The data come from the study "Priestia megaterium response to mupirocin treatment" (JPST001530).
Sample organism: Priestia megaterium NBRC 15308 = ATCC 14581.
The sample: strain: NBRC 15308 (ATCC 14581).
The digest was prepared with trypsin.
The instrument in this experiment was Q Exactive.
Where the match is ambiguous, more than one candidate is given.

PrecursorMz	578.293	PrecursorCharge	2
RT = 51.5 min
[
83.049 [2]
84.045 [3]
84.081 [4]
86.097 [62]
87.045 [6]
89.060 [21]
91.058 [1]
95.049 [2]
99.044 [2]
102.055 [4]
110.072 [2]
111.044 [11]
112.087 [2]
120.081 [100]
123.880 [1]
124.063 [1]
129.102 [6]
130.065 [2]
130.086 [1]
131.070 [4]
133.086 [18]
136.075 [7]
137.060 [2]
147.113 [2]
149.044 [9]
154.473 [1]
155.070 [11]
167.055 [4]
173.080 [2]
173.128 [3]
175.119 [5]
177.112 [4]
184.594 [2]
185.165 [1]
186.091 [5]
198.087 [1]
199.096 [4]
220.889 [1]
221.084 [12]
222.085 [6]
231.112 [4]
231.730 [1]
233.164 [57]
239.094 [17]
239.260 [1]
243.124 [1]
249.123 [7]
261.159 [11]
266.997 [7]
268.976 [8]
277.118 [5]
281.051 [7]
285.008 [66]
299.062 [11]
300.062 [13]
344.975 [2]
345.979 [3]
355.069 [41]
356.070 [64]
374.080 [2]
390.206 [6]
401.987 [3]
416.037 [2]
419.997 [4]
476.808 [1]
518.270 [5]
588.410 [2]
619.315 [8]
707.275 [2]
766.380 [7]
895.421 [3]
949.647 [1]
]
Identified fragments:
84.045 immonium E-H2O
86.097 immonium L/I
102.055 immonium E
112.087 immonium R-NH3
120.081 immonium F
175.119 y1
233.164 a2
261.159 b2
390.206 b3
518.270 y4
619.315 y5
766.380 b6
895.421 y7
Shortlist:
1) LFEFTQQSR | 0.99
Theoretical neutral mass: 1154.5720 Da
Intensity explained: 38%
Bond coverage: 6 of 8
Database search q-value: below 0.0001
Neutral mass: 1154.571 Da
Residues the ladder does not order: L1-F2, Q7-S8